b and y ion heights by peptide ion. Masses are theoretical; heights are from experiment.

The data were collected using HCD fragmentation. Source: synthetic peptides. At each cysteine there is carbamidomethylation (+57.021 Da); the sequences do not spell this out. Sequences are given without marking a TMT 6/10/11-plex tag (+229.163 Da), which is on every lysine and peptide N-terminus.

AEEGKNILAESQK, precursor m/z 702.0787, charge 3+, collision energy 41
301.207 31 b1
376.276 100 y1
430.250 36 b2
487.290 14 b5^2
504.334 22 y2
544.311 78 b6^2
559.292 25 b3
591.366 62 y3
600.853 55 b7^2
616.314 11 b4
657.395 41 b8^2
692.914 15 b9^2
720.409 38 y4
757.435 21 b10^2
773.472 10 y10^2
791.446 61 y5
837.993 8 y11^2
902.514 11 y12^2
904.530 38 y6
1017.614 17 y7
1087.615 13 b6
1131.657 9 y8

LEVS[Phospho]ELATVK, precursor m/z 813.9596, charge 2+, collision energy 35
343.254 45 b1
376.276 100 y1
472.297 64 b2
475.344 23 y2
571.365 24 b3
576.392 29 y3
647.429 24 y4
760.513 19 y5
889.556 14 y6
980.490 4 b6
1051.527 2 b7
1056.554 2 y7
1251.644 2 b9

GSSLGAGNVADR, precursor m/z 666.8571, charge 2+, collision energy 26
175.119 100 y1
287.192 5 b1
374.224 7 b2
461.256 8 b3
574.340 18 b4
702.398 15 b6
759.374 23 y8
872.458 8 y9
873.463 17 b8
959.490 7 y10
972.531 13 b9
1043.568 10 b10
1046.522 7 y11
1158.595 94 b11

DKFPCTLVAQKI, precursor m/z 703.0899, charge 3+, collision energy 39
132.102 2 y1
345.197 40 b1
351.731 25 b2^2
425.265 47 b3^2
473.792 10 b4^2
489.360 42 y2
553.807 65 b5^2
604.331 100 b6^2
617.418 33 y3
660.873 86 b7^2
688.456 90 y4
710.407 39 b8^2
745.926 21 b9^2
787.524 42 y5
809.955 7 b10^2
849.523 18 b3
882.036 12 y11^2
900.608 13 y6
1001.656 9 y7
1106.607 3 b5
1161.686 5 y8
1207.655 4 b6
1258.739 16 y9
1320.739 8 b7
1405.807 3 y10

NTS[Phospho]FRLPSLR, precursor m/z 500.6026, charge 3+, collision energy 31
175.119 57 y1
236.648 22 y4^2
288.203 3 y2
293.190 3 y5^2
344.213 9 b1
371.240 8 y6^2
375.235 8 y3
444.774 86 y7^2
458.218 3 b5^2
472.288 100 y4
585.372 39 y5

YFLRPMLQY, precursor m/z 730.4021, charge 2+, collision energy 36
182.081 15 y1
310.140 19 y2
393.234 74 b1
405.247 17 b4^2
519.294 34 b6^2
540.302 81 b2
575.836 32 b7^2
639.865 66 b8^2
651.317 53 y5
653.386 49 b3
807.418 15 y6
809.487 17 b4
920.502 28 y7
1067.571 100 y8
1150.664 21 b7

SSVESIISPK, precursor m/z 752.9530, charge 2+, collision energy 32
317.202 18 b1
376.276 15 y1
404.234 17 b2
473.328 100 y2
503.303 21 b3
560.361 60 y3
632.345 30 b4
673.445 35 y4
719.377 33 b5
786.529 8 y5
832.461 37 b6
873.561 16 y6
945.545 32 b7
1002.603 12 y7
1032.578 26 b8
1101.672 3 y8
1188.704 5 y9

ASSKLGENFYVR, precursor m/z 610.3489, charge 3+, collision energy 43
175.119 94 y1
274.187 8 y2
301.207 25 b1
388.239 14 b2
414.206 3 y6^2
416.768 25 b4^2
437.251 10 y3
473.310 20 b5^2
475.271 11 b3
501.821 17 b6^2
566.342 55 b7^2
584.319 10 y4
623.364 100 b8^2
696.898 19 b9^2
698.362 24 y5
764.920 9 y11^2
778.430 2 b10^2
827.405 4 y6
827.964 4 b11^2
884.426 17 y7
997.510 10 y8

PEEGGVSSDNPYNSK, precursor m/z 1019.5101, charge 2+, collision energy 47
327.223 7 b1
376.276 58 y1
456.266 100 b2
463.308 54 y2
577.351 28 y3
585.308 53 b3
642.330 35 b4
699.351 73 b5
740.414 6 y4
798.419 24 b6
837.467 20 y5
885.452 8 b7
951.510 3 y6
972.484 3 b8
1087.510 25 b9
1201.553 9 b10

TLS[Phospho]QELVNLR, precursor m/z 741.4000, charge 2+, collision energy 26
175.119 100 y1
288.203 25 y2
331.218 73 b1
402.246 55 y3
444.302 63 b2
501.314 43 y4
614.398 90 y5
743.441 31 y6
868.401 29 b5
871.500 74 y7
981.486 20 b6
1038.498 10 y8
1080.554 23 b7
1194.597 8 b8
1307.681 11 b9